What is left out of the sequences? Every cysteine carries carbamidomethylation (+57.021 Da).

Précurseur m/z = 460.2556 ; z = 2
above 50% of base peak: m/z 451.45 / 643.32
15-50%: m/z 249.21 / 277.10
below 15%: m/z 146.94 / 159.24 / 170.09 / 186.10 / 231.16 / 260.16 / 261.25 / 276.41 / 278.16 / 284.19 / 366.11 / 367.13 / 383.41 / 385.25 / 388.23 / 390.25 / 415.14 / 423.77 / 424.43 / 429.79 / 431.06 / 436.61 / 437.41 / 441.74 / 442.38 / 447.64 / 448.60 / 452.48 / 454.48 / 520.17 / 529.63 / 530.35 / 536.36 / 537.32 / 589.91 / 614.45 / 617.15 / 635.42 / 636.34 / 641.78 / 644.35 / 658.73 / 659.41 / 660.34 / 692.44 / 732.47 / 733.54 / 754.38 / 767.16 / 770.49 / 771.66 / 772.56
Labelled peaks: 284.19 y2, 383.41 y3, 530.35 y4, 643.32 y5, 772.56 y6, 277.10 b2, 390.25 b3, 249.21 a2, 451.45 precursor-H2O++, 644.35 y5 isotope
Leading candidate: FELFVMK[+6.0201]
Posterior probability: 0.99
Elemental formula: C39[13C]6H68N8O10S
Calculated monoisotopic mass: 918.4980 Da
Bond coverage: 5 of 6
Precursor neutral mass: 918.497 Da
Residues whose order the peaks leave open: M6-K7

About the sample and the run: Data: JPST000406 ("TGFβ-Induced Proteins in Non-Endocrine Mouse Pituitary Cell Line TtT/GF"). The analysed material came from Mus musculus. Sample details: strain: TtT/GF; material: cultured cells; silac mix: vehicle (light) and TGFβ (heavy); fraction: fraction 10. Protease: trypsin. Source instrument: LTQ Orbitrap. Expect fragment mass errors of up to 0.5 m/z.